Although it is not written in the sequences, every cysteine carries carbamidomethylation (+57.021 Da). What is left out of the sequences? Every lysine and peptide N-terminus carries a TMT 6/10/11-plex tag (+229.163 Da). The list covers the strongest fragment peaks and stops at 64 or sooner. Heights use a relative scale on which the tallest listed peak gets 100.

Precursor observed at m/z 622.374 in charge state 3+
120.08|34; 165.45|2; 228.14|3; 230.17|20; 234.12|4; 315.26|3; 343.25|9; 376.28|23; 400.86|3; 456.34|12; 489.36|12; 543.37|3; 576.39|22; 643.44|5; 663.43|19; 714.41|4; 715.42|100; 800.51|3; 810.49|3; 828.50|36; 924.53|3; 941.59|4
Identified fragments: y1 = 376.28; y2 = 489.36; y3 = 576.39; y4 = 663.43; y5 = 810.49; y6 = 924.53; b1 = 343.25; b2 = 456.34; b3 = 543.37; b5 = 715.42; b6 = 828.50; b7 = 941.59; a1 = 315.26; a6 = 800.51; int. LN = 228.14; imm(F) = 120.08; whole tag = 230.17
Rank 1: LLSGDLLNFSSLK - secure, 99%
Modifications: only the fixed ones
Molecular formula: C80[13C]8H147N17[15N]2O24
Matched intensity: 95%
Backbone bonds with an ion: 11 of 12
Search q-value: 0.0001

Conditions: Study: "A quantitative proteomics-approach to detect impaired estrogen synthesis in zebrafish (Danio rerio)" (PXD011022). The sample comes from Danio rerio. Recorded for this sample: material: liver; time: 21 days exposure. Enzymatic digestion was performed using trypsin. Analysis was carried out on Q Exactive.